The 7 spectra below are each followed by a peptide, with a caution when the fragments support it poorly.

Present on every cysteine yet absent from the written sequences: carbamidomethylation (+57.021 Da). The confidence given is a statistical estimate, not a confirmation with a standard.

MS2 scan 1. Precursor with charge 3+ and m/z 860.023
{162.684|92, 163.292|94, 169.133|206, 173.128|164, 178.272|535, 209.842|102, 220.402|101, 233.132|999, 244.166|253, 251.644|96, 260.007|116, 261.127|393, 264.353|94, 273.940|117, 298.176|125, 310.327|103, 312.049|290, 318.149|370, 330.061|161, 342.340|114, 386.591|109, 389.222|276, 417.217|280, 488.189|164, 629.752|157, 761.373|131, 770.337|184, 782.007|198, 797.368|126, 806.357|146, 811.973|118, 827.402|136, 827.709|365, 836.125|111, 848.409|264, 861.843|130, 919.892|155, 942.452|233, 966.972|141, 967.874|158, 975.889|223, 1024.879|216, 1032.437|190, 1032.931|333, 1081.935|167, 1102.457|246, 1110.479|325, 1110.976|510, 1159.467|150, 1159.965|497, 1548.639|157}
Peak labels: none made
Hits: unidentified

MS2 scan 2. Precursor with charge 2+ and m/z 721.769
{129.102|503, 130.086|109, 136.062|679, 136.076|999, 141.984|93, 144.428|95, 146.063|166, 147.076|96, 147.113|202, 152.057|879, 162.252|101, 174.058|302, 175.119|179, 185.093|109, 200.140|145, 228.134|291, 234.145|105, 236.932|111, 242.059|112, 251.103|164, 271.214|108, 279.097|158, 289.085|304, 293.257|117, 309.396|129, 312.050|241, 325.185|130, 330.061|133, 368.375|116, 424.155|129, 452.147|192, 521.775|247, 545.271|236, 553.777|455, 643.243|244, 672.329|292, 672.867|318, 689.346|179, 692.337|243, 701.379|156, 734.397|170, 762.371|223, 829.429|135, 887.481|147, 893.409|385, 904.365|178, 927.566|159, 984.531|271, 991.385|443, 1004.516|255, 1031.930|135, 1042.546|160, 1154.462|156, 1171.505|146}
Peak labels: 147.113 -> y1 +K, 234.145 -> y2 +S, 643.243 -> y6, 991.385 -> y9 +SNF, 174.058 -> b1 +(+42.01)-M, 289.085 -> b2 +D, 452.147 -> b3 +Y, 129.102 -> y1-H2O, 130.086 -> y1-NH3, 545.271 -> y6-H3PO4, 692.337 -> y7-H3PO4, 893.409 -> y9-H3PO4, 1171.505 -> y11-H3PO4, 146.063 -> a1, 424.155 -> a3, 136.076 -> immonium Y
Hits:
1) (+42.01)-MDYSNFGNS(+79.97)ASK, probable, 90%
2) (+42.01)-MDYSNFGNSAS(+79.97)K, unlikely, 5%
PTMs: acetylation on the N-terminus and phosphorylation on S9

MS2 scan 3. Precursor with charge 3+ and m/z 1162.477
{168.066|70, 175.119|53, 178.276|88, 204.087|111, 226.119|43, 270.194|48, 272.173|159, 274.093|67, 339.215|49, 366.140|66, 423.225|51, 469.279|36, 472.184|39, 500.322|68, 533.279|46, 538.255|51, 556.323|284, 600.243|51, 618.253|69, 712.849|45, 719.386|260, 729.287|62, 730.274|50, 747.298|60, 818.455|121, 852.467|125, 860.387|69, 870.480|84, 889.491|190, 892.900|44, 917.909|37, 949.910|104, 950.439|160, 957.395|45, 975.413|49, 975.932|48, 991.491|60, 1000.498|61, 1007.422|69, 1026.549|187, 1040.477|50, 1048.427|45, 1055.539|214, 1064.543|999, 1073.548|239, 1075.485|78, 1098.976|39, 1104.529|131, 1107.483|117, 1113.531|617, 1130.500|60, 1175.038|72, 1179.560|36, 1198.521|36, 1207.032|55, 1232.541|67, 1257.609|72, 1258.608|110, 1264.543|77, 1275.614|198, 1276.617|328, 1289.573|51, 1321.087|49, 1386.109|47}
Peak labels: none made
Hits: none found

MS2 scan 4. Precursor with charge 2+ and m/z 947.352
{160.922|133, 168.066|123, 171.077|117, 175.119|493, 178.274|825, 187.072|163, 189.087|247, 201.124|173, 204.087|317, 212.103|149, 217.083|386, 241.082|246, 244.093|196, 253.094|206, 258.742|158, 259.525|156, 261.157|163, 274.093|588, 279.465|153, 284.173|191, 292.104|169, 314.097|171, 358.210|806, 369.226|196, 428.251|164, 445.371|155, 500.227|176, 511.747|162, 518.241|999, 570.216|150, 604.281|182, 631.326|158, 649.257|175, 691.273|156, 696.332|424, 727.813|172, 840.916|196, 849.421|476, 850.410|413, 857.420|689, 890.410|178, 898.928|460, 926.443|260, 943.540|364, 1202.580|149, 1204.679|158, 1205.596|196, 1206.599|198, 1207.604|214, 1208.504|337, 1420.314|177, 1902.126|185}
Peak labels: 261.157 -> y2 +NK, 358.210 -> y3 +P, 518.241 -> y4 +C, 631.326 -> y5 +I, 857.420 -> y7 +PE, 1208.504 -> y10 +PSS(+79.97), 217.083 -> b2 +SE, 500.227 -> y4-H2O, 926.443 -> y8-H3PO4, 189.087 -> a2, 691.273 -> int. PSS(+79.97)PEI
Hits:
1) SETS(+79.97)SNPSS(+79.97)PEICPNK, unlikely, 35%
2) SETSS(+79.97)NPSS(+79.97)PEICPNK, unlikely, 30%
3) SET(+79.97)SSNPSS(+79.97)PEICPNK, unlikely, 25%

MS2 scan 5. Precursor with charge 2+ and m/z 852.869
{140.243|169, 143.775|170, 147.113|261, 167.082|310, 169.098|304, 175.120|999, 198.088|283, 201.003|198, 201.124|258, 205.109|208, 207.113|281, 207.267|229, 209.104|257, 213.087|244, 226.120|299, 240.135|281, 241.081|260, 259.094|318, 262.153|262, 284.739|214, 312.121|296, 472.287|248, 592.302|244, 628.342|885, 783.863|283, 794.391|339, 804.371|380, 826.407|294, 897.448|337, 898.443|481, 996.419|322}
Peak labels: none made
Hits: unidentified

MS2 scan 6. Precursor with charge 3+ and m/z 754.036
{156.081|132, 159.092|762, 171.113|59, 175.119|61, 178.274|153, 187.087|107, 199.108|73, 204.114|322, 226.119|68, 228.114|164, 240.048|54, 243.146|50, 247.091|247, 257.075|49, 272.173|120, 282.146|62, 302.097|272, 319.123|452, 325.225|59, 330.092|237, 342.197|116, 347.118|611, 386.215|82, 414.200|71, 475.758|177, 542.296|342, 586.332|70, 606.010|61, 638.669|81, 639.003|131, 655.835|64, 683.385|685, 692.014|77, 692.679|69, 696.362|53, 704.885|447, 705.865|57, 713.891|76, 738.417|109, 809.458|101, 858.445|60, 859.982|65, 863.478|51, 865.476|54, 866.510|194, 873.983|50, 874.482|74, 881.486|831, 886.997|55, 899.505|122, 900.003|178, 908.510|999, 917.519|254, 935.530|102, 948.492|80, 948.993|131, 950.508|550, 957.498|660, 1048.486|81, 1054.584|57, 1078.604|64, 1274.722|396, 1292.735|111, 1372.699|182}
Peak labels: 175.119 -> y1 +R, 272.173 -> y2 +P, 386.215 -> y3 +N, 243.146 -> y4^2 +V, 586.332 -> y5 +T, 683.385 -> y6 +P, 342.197 -> y6^2, 881.486 -> y8 +PT, 1048.486 -> y9 +S(+79.97), 1372.699 -> y12 +PVK, 858.445 -> y15^2 +TNK, 957.498 -> y17^2 +PT, 638.669 -> y17^3, 692.014 -> y18^3 +C, 347.118 -> b2 +WC, 863.478 -> y8-H2O, 950.508 -> y9-H3PO4, 475.758 -> y9-H3PO4^2, 1078.604 -> y10-H3PO4, 1274.722 -> y12-H3PO4, 809.458 -> y15-H3PO4^2, 859.982 -> y16-H3PO4^2, 908.510 -> y17-H3PO4^2, 948.492 -> y17-H2O^2, 948.993 -> y17-NH3^2, 319.123 -> a2, 171.113 -> int. PT-CO, 199.108 -> int. PT, 325.225 -> int. KPV, 414.200 -> int. PTTN, 542.296 -> int. PTTNK, 159.092 -> immonium W, 639.003 -> y17^3 13C
Hits:
1) WCPTTNKPVKS(+79.97)PTPTVNPR, confident, 98%
PTMs: phosphorylation on S11

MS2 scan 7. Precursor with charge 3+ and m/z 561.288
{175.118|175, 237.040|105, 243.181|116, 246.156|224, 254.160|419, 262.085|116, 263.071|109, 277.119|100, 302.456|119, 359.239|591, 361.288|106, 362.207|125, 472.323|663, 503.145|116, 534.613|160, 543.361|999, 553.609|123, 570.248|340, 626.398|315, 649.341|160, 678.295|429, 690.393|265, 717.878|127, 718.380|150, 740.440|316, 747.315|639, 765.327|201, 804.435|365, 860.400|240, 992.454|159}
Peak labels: 175.118 -> y1 +R, 246.156 -> y2 +A, 359.239 -> y3 +L, 472.323 -> y4 +L, 543.361 -> y5 +A, 690.393 -> y6 +M(+15.99), 804.435 -> y7 +N, 254.160 -> b2 +RP, 678.295 -> b6, 765.327 -> b7 +S, 992.454 -> b9 +LN, 570.248 -> b10^2 +M(+15.99), 626.398 -> y6-CH4SO, 740.440 -> y7-CH4SO, 747.315 -> b7-H2O, 860.400 -> b8-H2O, 262.085 -> int. NM(+15.99)
Hits:
1) RPSS(+79.97)AVSLNM(+15.99)ALLAR, possible, 50%
2) RPS(+79.97)SAVSLNM(+15.99)ALLAR, possible, 45%

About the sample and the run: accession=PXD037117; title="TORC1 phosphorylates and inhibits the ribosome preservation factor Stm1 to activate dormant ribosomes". Species in the dataset: Saccharomyces cerevisiae and Homo sapiens. Mass spectrometer used: Orbitrap Fusion Lumos.